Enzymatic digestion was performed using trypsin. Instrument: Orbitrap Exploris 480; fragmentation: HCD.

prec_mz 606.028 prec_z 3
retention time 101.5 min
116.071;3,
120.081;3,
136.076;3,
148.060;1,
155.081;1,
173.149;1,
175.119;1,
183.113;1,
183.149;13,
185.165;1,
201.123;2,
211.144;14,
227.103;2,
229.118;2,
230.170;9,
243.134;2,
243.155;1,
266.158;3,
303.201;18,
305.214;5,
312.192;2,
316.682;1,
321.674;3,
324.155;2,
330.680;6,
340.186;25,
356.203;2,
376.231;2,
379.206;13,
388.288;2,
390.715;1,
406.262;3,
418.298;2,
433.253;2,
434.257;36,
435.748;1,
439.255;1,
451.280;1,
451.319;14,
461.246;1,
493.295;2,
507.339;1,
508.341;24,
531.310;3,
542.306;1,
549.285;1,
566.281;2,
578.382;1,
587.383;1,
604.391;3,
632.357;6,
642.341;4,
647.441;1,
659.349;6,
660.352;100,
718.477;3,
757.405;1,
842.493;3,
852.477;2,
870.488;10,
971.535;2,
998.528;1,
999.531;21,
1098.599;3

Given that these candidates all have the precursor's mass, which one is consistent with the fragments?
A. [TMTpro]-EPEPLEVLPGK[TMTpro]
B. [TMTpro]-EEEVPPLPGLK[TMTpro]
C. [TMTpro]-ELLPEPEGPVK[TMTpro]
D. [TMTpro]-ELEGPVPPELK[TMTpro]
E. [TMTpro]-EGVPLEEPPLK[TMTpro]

Candidate A, [TMTpro]-EPEPLEVLPGK[TMTpro]. Number of matched b and y ions: 11 for A, 4 for B, 3 for C, 2 for D and 2 for E.

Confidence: 99%
Ion assignments: 660.352 b3; 434.257 b1; 340.186 int EPL; 508.341 y2; 999.531 b6; 303.201 y3++; 451.319 y1; 211.144 int PL; 183.149 int PL-CO; 870.488 b5; 632.357 a3; 305.214 intact tag; 642.341 b3-H2O; 718.477 y4; 1098.599 b7; 531.310 b2; 842.493 a5; 406.262 a1; 227.103 int PE; 971.535 a6; 566.281 int PEPLE; 201.123 int EV-CO; 324.155 int PEP; 243.134 int LE; 229.118 int EV; 852.477 b5-H2O; 155.081 int PG; 439.255 int PLEV; 757.405 b4; 587.383 y3-H2O